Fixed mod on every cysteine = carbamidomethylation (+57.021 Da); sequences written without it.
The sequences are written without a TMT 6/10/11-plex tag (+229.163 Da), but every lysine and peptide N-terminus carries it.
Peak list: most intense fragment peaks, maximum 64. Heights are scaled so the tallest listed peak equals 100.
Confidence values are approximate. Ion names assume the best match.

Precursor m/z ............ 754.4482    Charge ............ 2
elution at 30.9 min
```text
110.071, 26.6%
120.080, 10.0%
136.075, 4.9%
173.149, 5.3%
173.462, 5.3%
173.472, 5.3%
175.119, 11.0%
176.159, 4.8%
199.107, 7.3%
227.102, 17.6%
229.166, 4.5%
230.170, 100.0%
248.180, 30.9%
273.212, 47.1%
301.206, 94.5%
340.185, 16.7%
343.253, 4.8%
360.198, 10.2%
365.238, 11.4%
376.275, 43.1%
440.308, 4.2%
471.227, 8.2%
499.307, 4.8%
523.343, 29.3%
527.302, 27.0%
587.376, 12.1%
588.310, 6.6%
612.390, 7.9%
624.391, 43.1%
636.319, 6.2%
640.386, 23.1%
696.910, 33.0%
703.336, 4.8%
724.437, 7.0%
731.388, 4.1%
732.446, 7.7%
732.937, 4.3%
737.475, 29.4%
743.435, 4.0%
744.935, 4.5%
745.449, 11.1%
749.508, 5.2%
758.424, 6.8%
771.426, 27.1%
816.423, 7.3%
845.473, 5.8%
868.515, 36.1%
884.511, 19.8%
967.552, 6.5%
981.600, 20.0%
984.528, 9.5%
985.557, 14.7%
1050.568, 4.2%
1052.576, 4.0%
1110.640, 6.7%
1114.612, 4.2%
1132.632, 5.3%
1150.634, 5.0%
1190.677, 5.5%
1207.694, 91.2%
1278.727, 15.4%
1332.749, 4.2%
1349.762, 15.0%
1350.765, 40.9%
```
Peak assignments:
m/z 120.080: imm. F
m/z 199.107: int. PE-CO
m/z 227.102: int. PE
m/z 230.170: intact tag
m/z 273.212: a(1)
m/z 301.206: b(1)
m/z 340.185: int. PEI
m/z 376.275: y(1)
m/z 471.227: int. PEIM
m/z 499.307: a(3)
m/z 523.343: y(2)
m/z 527.302: b(3)
m/z 612.390: a(4)
m/z 624.391: y(3)
m/z 640.386: b(4)
m/z 737.475: y(4)
m/z 743.435: a(5)
m/z 745.449: p-H2O++
m/z 771.426: b(5)
m/z 868.515: y(5)
m/z 884.511: b(6)
m/z 967.552: b(7)-H2O
m/z 981.600: y(6)
m/z 985.557: b(7)
m/z 1110.640: y(7)
m/z 1114.612: b(8)-H2O
m/z 1132.632: b(8)
m/z 1190.677: y(8)-NH3
m/z 1207.694: y(8)
Likeliest peptide: APEIMLTFK
Assignment confidence: 99%
Modifications: only the fixed ones | Elemental formula: C65[13C]8H120N12[15N]2O17S | Monoisotopic mass: 1506.8886 Da | Error: -4.5 ppm | Bond coverage: 8 of 8 | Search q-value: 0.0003 | Species: Chaetomium thermophilum

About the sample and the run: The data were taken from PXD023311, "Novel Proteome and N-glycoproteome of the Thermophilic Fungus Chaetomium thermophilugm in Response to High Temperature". Sampled organism(s): Thermochaetoides thermophila. Sample conditions: strain: CGMCC 3.17990; material: mycelium; medium: CCM medium; time: 3 days growth; temperature: 30, 50 and 55 °C mixed in one TMT set; fraction: 18. Protease used: trypsin. Mass spectrometer Q Exactive Plus, fragmentation HCD.